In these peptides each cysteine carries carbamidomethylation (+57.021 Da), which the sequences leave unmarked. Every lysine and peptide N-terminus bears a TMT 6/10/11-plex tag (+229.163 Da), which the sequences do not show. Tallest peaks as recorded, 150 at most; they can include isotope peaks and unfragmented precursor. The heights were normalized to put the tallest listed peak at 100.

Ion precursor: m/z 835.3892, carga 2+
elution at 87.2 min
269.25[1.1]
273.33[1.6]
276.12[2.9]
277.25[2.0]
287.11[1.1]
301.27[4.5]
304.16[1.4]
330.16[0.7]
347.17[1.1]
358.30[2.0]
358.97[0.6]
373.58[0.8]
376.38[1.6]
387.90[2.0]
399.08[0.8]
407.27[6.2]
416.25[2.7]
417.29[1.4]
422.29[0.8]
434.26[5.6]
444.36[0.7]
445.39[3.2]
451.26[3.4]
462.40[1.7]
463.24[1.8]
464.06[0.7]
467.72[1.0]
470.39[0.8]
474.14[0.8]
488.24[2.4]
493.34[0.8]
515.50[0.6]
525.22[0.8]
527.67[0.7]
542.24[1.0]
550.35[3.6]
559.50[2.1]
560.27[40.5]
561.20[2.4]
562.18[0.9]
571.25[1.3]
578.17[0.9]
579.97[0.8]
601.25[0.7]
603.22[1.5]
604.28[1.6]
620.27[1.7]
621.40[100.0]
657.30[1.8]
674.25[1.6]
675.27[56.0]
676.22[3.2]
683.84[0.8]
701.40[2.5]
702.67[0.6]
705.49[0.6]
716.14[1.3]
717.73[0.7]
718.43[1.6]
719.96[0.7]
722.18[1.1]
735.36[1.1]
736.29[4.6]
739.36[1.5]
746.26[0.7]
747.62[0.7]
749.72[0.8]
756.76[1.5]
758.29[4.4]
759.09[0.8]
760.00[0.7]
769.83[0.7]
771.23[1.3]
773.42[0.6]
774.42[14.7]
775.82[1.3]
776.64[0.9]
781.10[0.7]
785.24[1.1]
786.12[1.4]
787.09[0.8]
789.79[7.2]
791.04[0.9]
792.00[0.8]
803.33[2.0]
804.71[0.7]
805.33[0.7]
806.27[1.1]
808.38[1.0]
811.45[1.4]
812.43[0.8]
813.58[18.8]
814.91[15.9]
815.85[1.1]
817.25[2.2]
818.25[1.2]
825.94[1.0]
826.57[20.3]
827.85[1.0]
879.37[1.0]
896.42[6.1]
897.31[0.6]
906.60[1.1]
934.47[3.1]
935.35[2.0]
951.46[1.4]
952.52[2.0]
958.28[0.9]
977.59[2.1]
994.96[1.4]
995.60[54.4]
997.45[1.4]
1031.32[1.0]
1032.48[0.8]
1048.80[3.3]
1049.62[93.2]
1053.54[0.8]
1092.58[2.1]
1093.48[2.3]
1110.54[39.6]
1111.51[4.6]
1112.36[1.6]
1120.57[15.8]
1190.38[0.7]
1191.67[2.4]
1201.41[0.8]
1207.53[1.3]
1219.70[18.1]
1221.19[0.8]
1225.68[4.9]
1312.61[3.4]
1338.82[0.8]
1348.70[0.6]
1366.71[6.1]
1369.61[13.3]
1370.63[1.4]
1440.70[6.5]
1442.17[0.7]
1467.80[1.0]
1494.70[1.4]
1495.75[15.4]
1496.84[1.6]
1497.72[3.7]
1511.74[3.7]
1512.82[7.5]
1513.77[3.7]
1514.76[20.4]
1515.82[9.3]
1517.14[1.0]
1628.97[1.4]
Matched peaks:
* 451.26 = y3
* 550.35 = y4
* 621.40 = y5
* 736.29 = y6
* 896.42 = y7
* 995.60 = y8
* 1110.54 = y9
* 1225.68 = y10
* 1312.61 = y11
* 1369.61 = y12
* 301.27 = b1
* 445.39 = b3
* 560.27 = b4
* 675.27 = b5
* 774.42 = b6
* 934.47 = b7
* 1049.62 = b8
* 1120.57 = b9
* 1219.70 = b10
* 1366.71 = b11
* 1495.75 = b12
* 434.26 = y3-NH3
* 977.59 = y8-H2O
* 1093.48 = y9-NH3
* 1191.67 = a10
* 826.57 = precursor-H2O^2
* 561.20 = b4+i
* 676.22 = b5+i
* 897.31 = y7+i
* 935.35 = b7+i
* 1111.51 = y9+i
* 1370.63 = y12+i
* 1496.84 = b12+i
Likeliest peptide: AGSDDVCDAVFER
Probability: 99%
Mods: only the fixed ones
Molecular formula: C66[13C]4H109N18[15N]O26S
Monoisotopic mass: 1668.7616 Da
Mass error: +1.3 ppm
Explained intensity: 70%
Protein: Acetyl-CoA synthetase (PAPYR_1269, A0ABQ8UX06)
Location: 391-403
Measured neutral mass: 1668.764 Da
Termini: one end was not made by the enzyme

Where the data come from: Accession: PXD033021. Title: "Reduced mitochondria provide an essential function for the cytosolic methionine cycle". The sample comes from Paratrimastix pyriformis. Recorded for this sample: material: cells; tmt channels: differential centrifugation subcellular fractions (LOPIT). Enzyme used for proteolysis: trypsin. Spectra were acquired by CID fragmentation; the instrument was Orbitrap Fusion. Expect fragment mass errors of up to 0.5 m/z.